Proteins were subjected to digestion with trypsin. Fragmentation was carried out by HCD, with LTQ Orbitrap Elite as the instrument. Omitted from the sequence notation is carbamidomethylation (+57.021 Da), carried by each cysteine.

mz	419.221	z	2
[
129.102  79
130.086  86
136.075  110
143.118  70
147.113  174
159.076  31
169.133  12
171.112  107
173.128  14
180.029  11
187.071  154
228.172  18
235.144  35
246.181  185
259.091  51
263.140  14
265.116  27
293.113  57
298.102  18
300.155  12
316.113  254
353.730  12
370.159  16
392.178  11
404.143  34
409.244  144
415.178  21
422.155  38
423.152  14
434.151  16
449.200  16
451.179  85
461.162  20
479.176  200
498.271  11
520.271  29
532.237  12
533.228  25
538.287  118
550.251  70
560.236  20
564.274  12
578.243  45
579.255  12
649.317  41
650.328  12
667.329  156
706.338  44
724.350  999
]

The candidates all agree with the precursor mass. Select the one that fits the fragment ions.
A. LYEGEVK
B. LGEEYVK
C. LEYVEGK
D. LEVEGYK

B, sequence LGEEYVK. b and y ion matches: 3 for A, 8 for B, 2 for C and 2 for D.

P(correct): 99%
Annotation:
724.350: y6
316.113: internal GEE
479.176: internal GEEY
246.181: y2
147.113: y1
667.329: y5
187.071: internal GE
409.244: y3
538.287: y4
136.075: immonium Y
171.112: b2
130.086: y1-NH3
129.102: y1-H2O
143.118: a2
293.113: internal EY
259.091: internal EE
706.338: y6-H2O
649.317: y5-H2O
422.155: internal EEY
235.144: internal YV-CO
404.143: internal EEY-H2O
159.076: internal GE-CO
520.271: y4-H2O
265.116: internal EY-CO
298.102: internal GEE-H2O
228.172: y2-H2O
263.140: internal YV
300.155: b3
392.178: internal EYV